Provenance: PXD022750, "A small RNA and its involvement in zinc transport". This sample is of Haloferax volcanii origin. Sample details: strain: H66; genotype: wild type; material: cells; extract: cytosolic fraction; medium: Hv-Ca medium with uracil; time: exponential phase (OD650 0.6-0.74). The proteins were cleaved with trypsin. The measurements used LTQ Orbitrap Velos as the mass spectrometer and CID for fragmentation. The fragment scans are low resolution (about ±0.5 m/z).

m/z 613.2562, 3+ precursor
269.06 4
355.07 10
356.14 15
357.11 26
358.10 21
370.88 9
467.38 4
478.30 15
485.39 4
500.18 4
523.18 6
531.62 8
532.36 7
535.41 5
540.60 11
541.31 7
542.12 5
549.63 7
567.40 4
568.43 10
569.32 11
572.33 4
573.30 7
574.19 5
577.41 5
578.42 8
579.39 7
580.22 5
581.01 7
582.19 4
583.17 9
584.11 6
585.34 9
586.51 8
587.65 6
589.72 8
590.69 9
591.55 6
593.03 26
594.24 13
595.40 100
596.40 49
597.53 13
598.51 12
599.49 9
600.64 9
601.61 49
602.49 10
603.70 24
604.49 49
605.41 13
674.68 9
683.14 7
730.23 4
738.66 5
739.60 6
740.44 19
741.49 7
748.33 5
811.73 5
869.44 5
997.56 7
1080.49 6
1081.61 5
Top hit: ESQQQHSGSEFDSSER
Assignment confidence: firm
Monoisotopic mass: 1836.7511 Da
Bonds covered: 4 of 15
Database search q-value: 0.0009
Taxon: Haloferax volcanii
What each peak is: y6^2+ at 370.88 | y4 at 478.30 | b9^2+ at 485.39 | b5 at 601.61 | b5 isotope at 602.49 | y6 at 740.44 | y6 isotope at 741.49 | y7 at 869.44 | b10-18 at 1080.49 | b10-18 isotope at 1081.61